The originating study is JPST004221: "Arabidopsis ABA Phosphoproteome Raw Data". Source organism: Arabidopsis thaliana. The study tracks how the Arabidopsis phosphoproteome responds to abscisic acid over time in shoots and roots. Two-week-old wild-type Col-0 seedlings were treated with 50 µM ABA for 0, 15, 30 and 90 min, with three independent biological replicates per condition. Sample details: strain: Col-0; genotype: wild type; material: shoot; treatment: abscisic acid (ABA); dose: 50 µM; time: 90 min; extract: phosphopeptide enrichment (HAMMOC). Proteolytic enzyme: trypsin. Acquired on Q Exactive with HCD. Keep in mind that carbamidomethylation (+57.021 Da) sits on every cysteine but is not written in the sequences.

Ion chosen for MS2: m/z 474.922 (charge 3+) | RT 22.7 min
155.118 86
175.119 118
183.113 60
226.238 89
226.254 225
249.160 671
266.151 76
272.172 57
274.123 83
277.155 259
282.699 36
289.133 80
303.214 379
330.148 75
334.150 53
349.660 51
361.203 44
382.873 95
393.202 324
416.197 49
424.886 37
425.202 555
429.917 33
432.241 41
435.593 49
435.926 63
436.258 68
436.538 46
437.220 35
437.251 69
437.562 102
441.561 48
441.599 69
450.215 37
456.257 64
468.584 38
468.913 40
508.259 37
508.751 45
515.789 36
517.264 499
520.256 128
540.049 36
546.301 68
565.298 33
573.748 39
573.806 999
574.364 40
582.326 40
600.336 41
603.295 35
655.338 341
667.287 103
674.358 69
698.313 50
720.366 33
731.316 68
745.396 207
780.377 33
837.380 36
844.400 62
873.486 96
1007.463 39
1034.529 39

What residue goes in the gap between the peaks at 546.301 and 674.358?
Taking the difference yields 128.057, in agreement with glutamine (Q), residue mass 128.059.

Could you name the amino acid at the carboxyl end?
Arginine, R.

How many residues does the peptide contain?
A total of 12 residues.

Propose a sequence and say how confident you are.
LYICKAQAGDKR
Reliability: 99%

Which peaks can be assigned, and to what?
573.806: y10^2, 249.160: a2, 517.264: y9^2, 303.214: y2, 655.338: y11^2, 277.155: b2, 745.396: y7, 175.119: y1, 873.486: y8, 382.873: y10^3, 274.123: int(IC), 289.133: int(CK), 437.251: y8^2, 674.358: y6, 546.301: y5, 508.751: y9-17^2, 508.259: y9-18^2, 565.298: y10-17^2